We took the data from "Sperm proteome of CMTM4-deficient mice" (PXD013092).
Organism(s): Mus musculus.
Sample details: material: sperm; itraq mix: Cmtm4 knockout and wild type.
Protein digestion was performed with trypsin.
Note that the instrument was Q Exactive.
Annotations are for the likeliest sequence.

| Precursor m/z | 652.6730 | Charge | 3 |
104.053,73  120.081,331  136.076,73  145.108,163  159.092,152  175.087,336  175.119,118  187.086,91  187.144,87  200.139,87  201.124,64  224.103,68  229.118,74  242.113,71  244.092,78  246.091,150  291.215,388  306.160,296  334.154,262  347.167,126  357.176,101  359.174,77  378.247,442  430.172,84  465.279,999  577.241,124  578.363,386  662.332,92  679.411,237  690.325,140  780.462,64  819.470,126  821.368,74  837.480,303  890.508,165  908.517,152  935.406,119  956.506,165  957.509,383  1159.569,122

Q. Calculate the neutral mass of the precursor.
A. 1954.997 Da, the result of (m/z minus 1.00728) times 3.

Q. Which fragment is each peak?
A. 465.279 (y3), 378.247 (y2), 291.215 (y1), 578.363 (y4), 120.081 (immonium F), 837.480 (y7), 306.160 (a2), 334.154 (b2), 679.411 (y5), 890.508 (y8-H2O), 145.108 (intact tag), 159.092 (immonium W), 908.517 (y8), 246.091 (internal MN), 690.325 (b5), 819.470 (y7-H2O), 577.241 (b4), 935.406 (b7), 357.176 (internal QDL), 662.332 (a5), 430.172 (internal WQD), 244.092 (internal QD), 359.174 (internal LMN), 229.118 (internal DL), 821.368 (b6), 104.053 (immonium M), 201.124 (internal LS), 780.462 (y6)

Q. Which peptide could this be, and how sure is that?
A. FWQDLMNIAGTTLSSK[iTRAQ4plex]
Confidence: near certain, 99%

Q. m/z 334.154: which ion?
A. Identity of m/z 334.154: b2 - the first 2 residues (FW), charge 1+.

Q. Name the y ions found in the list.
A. y1, y2, y3, y4, y5, y6, y7 and y8.